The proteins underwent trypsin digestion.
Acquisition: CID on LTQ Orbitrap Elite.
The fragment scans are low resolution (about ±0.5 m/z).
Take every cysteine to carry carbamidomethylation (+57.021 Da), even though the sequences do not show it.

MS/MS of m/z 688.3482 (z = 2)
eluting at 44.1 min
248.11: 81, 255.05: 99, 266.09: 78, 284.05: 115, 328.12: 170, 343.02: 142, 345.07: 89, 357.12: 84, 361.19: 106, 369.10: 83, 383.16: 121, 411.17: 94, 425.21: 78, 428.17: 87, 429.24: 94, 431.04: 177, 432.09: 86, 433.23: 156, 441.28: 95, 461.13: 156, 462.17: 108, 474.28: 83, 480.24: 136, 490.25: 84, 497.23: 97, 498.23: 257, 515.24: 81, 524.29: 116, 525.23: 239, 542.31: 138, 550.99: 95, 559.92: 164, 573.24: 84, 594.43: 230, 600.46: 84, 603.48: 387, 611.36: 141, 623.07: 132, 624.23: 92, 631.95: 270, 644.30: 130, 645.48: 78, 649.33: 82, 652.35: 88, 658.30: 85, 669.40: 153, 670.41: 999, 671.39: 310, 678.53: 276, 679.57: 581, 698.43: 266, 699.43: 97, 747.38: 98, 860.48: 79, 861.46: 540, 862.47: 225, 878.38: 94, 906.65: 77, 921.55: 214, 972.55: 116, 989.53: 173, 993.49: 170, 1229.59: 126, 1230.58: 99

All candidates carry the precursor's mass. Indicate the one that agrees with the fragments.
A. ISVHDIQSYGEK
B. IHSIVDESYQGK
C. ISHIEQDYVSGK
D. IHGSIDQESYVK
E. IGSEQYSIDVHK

Choose E, IGSEQYSIDVHK.

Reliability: firm, 99%
Peak identities: [(284.05, "y2"), (383.16, "y3"), (611.36, "y5"), (698.43, "y6"), (861.46, "y7"), (989.53, "y8"), (559.92, "y9(2+)"), (603.48, "y10(2+)"), (631.95, "y11(2+)"), (515.24, "b5"), (878.38, "b8"), (993.49, "b9"), (1229.59, "b11"), (266.09, "y2-H2O"), (480.24, "y4-H2O"), (972.55, "y8-NH3"), (497.23, "b5-H2O"), (747.38, "b7-H2O"), (860.48, "b8-H2O"), (498.23, "b5-NH3 or y4"), (594.43, "y5-NH3 or y10-H2O(2+)"), (679.57, "prec-H2O(2+)"), (699.43, "y6 13C"), (862.47, "y7 13C"), (1230.58, "b11 13C")]